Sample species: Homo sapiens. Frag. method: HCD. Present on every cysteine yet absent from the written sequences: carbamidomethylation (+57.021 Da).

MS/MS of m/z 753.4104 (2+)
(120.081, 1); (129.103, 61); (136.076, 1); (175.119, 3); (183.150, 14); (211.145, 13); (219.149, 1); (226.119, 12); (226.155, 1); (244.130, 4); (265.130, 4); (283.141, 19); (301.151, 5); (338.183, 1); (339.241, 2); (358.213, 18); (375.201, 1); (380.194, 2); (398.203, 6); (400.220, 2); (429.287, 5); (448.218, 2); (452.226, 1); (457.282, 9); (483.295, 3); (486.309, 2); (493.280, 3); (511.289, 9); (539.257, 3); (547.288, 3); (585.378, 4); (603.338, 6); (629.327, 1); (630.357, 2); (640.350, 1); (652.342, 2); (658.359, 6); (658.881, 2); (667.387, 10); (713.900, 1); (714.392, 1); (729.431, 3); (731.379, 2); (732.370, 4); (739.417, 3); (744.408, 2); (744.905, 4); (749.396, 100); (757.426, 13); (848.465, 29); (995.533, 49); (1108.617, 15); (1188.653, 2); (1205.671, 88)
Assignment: GDKPIFVPLSNYR, probability 99%
Formula: C70H108N18O19 | Calculated mass: 1504.8038 Da | Precursor mass error: +1.6 ppm | Share of listed intensity explained: 81% | Protein match: Napsin-A (NAPSA, O96009) | Protein positions: 62-74 | Taxon: Homo sapiens | Precursor neutral mass: 1504.806 Da
Fragment assignments:
- immonium F, 120.081
- immonium Y, 136.076
- y1+, 175.119
- internal PI-CO, 183.150
- internal PI, 211.145
- internal KP, 226.155
- internal DK, 244.130
- b3-H2O+, 283.141
- b3+, 301.151
- y2+, 338.183
- internal KPI, 339.241
- internal PIF, 358.213
- y6++, 375.201
- b4-H2O+, 380.194
- b4+, 398.203
- y3+, 452.226
- internal PIFV, 457.282
- a5+, 483.295
- internal KPIF, 486.309
- b5-H2O+, 493.280
- b5+, 511.289
- y4+, 539.257
- y10++, 603.338
- b6-H2O+, 640.350
- y5+, 652.342
- b6+, 658.359
- y11++, 667.387
- a7+, 729.431
- y6-H2O+, 731.379
- y6-NH3+, 732.370
- b7-H2O+, 739.417
- prec-H2O++, 744.408
- y6+, 749.396
- b7+, 757.426
- y7+, 848.465
- y8+, 995.533
- y9+, 1108.617
- y10-NH3+, 1188.653
- y10+, 1205.671